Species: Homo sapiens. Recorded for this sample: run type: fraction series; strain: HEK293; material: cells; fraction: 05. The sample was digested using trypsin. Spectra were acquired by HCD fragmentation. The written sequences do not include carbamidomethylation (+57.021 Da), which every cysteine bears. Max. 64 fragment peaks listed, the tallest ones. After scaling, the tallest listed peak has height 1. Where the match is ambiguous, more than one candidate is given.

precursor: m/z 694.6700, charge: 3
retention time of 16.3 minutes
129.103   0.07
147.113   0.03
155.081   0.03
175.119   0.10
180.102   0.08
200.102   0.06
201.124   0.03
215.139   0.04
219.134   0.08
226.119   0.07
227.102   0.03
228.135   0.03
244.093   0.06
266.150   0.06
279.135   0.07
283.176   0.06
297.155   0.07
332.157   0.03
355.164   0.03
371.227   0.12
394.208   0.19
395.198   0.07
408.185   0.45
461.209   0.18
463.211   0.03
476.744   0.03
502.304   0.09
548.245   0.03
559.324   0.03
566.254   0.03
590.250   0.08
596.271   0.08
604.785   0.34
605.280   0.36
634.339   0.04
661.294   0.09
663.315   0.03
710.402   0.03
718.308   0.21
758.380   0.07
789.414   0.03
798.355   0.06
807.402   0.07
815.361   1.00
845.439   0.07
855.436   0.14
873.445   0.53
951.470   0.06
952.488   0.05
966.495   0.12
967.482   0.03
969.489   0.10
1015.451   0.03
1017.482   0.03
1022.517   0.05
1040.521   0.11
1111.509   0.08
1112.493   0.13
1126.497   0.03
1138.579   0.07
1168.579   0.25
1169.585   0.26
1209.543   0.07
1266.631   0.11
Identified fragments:
int(GP): 155.08
y1: 175.12
int(AGP): 226.12
int(Q(deam)P): 227.10
b3: 244.09
int(PPA): 266.15
int(AQ(deam)PG): 355.16
y9(2+): 408.19
y5: 461.21
int(PPPPL): 502.30
b7-H2O: 548.25
b7: 566.25
y6: 590.25
y13-H2O(2+): 596.27
y13(2+): 605.28
y7: 661.29
b8: 663.32
y8: 718.31
y17(2+): 807.40
y9: 815.36
b10-H2O: 855.44
b10: 873.45
b11-H2O: 952.49
y11: 1015.45
y12: 1112.49
b13: 1138.58
y13: 1209.54
Peptide matches:
- GEGAGPPPPLPPAQ(deam)PGAEGGGDR [fairly high]
Elemental formula: C89H136N26O32 | Calculated monoisotopic mass: 2080.9814 Da | Precursor mass error: +3.3 ppm | Measured neutral mass: 2080.988 Da | Residues the ladder does not order: G1-G3, A4-P6, P9-L10, G19-D22